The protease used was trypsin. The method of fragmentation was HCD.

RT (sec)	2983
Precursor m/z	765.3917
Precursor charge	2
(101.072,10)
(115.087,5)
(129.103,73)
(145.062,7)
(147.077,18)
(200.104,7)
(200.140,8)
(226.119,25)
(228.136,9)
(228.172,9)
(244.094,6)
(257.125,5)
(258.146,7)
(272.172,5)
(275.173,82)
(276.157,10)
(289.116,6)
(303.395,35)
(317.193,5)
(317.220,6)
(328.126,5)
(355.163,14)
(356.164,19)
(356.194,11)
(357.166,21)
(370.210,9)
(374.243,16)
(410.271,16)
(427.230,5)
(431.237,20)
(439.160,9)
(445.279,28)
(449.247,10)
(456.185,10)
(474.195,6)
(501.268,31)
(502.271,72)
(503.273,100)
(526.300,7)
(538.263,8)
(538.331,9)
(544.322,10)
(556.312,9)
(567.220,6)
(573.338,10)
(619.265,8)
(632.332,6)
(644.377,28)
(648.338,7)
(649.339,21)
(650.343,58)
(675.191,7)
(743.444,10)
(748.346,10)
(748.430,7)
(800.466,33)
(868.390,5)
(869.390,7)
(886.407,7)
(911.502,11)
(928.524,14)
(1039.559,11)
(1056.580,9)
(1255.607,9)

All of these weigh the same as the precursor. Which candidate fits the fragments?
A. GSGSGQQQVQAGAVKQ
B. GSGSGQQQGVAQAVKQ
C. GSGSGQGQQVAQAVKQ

Option: B; peptide: GSGSGQQQGVAQAVKQ.

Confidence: confident, 99%
Marked peaks: y2 (275.17); y8 (800.47); y6 (644.38); y4 (445.28); y1 (147.08); y3 (374.24); y9 (928.52); y9-NH3 (911.50); int(QGVA) (356.19); y10-NH3 (1039.56); y5 (573.34); immonium Q (101.07); b6-H2O (456.19); y7 (743.44); b14 (1255.61); y5-NH3 (556.31); y10 (1056.58); int(GVA) (228.14); int(VAQA) (370.21); y2-NH3 (258.15); b10 (886.41); b2 (145.06); b6 (474.20); b4 (289.12); b10-H2O (868.39); b5-H2O (328.13)